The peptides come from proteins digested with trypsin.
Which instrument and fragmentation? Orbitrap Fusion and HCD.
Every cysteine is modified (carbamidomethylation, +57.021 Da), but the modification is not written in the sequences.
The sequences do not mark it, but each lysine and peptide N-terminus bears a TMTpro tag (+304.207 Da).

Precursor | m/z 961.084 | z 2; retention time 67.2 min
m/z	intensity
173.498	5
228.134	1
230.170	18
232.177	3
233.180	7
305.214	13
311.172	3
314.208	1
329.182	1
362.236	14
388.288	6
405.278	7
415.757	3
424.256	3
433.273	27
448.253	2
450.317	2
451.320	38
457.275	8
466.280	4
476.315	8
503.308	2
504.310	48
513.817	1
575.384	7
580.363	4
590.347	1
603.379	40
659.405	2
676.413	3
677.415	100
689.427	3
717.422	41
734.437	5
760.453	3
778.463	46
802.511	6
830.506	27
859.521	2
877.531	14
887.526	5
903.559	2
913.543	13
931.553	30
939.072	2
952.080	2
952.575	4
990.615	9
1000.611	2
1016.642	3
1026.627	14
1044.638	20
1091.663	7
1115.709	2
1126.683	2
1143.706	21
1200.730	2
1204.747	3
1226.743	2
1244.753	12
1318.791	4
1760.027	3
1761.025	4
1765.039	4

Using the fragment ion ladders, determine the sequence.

The precursor at m/z 961.084 with charge 2+ has a neutral mass of 1920.153 Da.

The y-ion series, read from the C-terminus, with a start of 19.018 (water plus a proton):
y1 451.320: +432.302 = K(+304.21)
y2 580.363: +129.043 = E
y3 677.415: +97.052 = P
y4 778.463: +101.048 = T
y5 877.531: +99.068 = V
y6 990.615: +113.084 = L/I
y7 1091.663: +101.048 = T
y8 1204.747: +113.084 = L/I
y9 1318.791: +114.044 = N
From: last y ion; to: whole peptide (MH+); difference: 602.37 = an open gap

b series, read from the N-terminus, starting from a proton (1.007):
b1 362.236: +361.229 = G with the terminal +304.21
b2 433.273: +71.037 = A
b3 504.310: +71.037 = A
b4 603.379: +99.069 = V
b5 717.422: +114.043 = N
b6 830.506: +113.084 = L/I
b7 931.553: +101.047 = T
b8 1044.638: +113.085 = L/I
b9 1143.706: +99.068 = V
b10 1244.753: +101.047 = T
Remaining mass between the last b ion and MH+ - H2O: 658.40 = an open gap

The matched peptide is GAAVNLTLVTPEK, calculated mass 1920.154 Da. The masses do not tell L from I, so that choice is not read from the ladders.

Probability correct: 0.99
Fragment ions: {"451.320": "y1", "580.363": "y2", "677.415": "y3", "778.463": "y4", "877.531": "y5", "990.615": "y6", "1091.663": "y7", "1204.747": "y8", "1318.791": "y9", "362.236": "b1", "433.273": "b2", "504.310": "b3", "603.379": "b4", "717.422": "b5", "830.506": "b6", "931.553": "b7", "1044.638": "b8", "1143.706": "b9", "1244.753": "b10", "659.405": "y3-H2O", "760.453": "y4-H2O", "859.521": "y5-H2O", "913.543": "b7-H2O", "1026.627": "b8-H2O", "1126.683": "b9-NH3", "1226.743": "b10-H2O", "405.278": "a2", "476.315": "a3", "575.384": "a4", "689.427": "a5", "802.511": "a6", "903.559": "a7", "1016.642": "a8", "1115.709": "a9", "952.080": "p-H2O 2+", "952.575": "p-NH3 2+", "228.134": "int. NL", "311.172": "int. NLT-H2O", "314.208": "int. TLV", "329.182": "int. NLT", "305.214": "intact tag"}